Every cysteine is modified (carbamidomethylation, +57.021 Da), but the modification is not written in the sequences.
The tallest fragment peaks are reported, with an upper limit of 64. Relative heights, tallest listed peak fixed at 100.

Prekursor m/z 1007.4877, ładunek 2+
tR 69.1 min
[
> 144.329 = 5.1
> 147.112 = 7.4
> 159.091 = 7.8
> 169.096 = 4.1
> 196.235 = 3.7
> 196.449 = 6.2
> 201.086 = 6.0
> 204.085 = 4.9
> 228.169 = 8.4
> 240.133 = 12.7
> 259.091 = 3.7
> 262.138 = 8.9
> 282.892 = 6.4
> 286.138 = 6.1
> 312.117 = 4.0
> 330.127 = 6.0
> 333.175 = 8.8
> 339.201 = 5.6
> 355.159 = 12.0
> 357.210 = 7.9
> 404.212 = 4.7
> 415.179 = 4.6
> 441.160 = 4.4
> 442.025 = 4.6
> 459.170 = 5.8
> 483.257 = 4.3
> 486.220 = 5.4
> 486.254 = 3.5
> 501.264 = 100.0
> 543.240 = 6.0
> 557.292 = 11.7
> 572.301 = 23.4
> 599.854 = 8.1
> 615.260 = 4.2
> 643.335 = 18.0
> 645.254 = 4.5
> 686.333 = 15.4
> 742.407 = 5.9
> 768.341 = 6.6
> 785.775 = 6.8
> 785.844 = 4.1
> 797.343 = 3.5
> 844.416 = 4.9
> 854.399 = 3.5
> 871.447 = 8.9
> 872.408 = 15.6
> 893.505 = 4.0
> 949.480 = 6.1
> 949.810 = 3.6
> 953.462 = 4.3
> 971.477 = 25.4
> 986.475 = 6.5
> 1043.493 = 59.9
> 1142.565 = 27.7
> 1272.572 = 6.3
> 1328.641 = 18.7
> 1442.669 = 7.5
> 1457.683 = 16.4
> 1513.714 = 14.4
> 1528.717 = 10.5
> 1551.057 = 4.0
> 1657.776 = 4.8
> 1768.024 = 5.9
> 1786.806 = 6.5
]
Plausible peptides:
1. VKEEAEWVGDEVAAPAADK [99%]
PTMs: none; Chemical formula: C88H136N22O32; Calculated mass: 2012.9691 Da; Error: -4.1 ppm; Bonds covered: 17 of 18; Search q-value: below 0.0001; Species: Sparus aurata
Fragment annotation: y1 = 147.11 | y2 = 262.14 | y3 = 333.18 | y4 = 404.21 | y5 = 501.26 | y6 = 572.30 | y7 = 643.34 | y8 = 742.41 | y9 = 871.45 | y10 = 986.48 | y11 = 1043.49 | y12 = 1142.57 | y13 = 1328.64 | y14 = 1457.68 | y15 = 1528.72 | y16 = 1657.78 | y17 = 1786.81 | b2 = 228.17 | b3 = 357.21 | b4 = 486.25 | b5 = 557.29 | b6 = 686.33 | b7 = 872.41 | b8 = 971.48 | b11 = 1272.57 | b13 = 1442.67 | b14 = 1513.71 | y5-18 = 483.26 | b3-18 = 339.20 | b7-18 = 854.40 | b8-18 = 953.46 | a7 = 844.42 | internal-AP = 169.10 | internal-EA = 201.09 | internal-AAP = 240.13 | internal-EE = 259.09 | internal-EEA-18 = 312.12 | internal-EEA = 330.13 | internal-PAAD = 355.16 | internal-DEVA = 415.18 | internal-EEAE = 459.17 | imm W = 159.09

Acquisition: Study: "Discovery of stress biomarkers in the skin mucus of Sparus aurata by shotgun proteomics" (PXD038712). The origin of the sample is Sparus aurata. Sample details: material: skin mucus; treatment: hypoxia. The peptides result from digestion with trypsin. Spectra from Q Exactive.